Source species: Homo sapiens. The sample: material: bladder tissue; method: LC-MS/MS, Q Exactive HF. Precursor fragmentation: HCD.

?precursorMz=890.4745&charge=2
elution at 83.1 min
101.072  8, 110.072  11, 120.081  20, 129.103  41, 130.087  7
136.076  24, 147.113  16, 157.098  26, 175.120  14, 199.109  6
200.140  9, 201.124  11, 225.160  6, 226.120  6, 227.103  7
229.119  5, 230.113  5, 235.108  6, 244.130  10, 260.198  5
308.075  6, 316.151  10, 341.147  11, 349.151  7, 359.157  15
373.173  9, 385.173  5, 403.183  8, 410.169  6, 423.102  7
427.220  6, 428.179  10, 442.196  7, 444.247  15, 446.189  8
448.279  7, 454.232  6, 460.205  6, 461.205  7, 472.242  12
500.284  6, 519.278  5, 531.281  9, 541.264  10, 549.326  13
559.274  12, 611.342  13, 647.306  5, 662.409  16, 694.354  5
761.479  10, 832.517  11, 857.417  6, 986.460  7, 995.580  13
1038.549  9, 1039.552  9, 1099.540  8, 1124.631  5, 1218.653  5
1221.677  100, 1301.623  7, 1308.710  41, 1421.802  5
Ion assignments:
y(1)	147.11
y(2)	260.20
y(4)	448.28
y(5)	549.33
y(6)	662.41
y(7)	761.48
y(8)	832.52
y(9)	995.58
y(10)	1124.63
y(11)	1221.68
y(11)²⁺	611.34
y(12)	1308.71
y(13)	1421.80
b(2)	157.10
b(3)	244.13
b(4)	359.16
b(5)	472.24
b(6)	559.27
y(1)-NH3	130.09
b(3)-H2O	226.12
b(4)-H2O	341.15
b(5)-H2O	454.23
b(6)-H2O	541.26
a(2)	129.10
a(5)	444.25
a(6)	531.28
internal-PE-CO	199.11
internal-LS	201.12
internal-PE	227.10
internal-DL	229.12
internal-SDL	316.15
internal-SDLS	403.18
internal-LSPE	427.22
internal-PEYA	461.21
imm Y	136.08
Possible sequences: {"GVSDLSPEYAVLTSTIK": 0.99}
Mods: none
Elemental formula: C79H130N18O28
Monoisotopic mass: 1778.9302 Da
Neutral mass: 1778.934 Da
Order taken from the database: G1-V2, S14-T15
Probable co-eluting peptide: YANM[+15.9949]WLEYYNLER [z=2] - y(1) 175.12, b(2) 235.11, b(3) 349.15, y(5) 694.35, y(6) 857.42, y(7) 986.46, y(8) 1099.54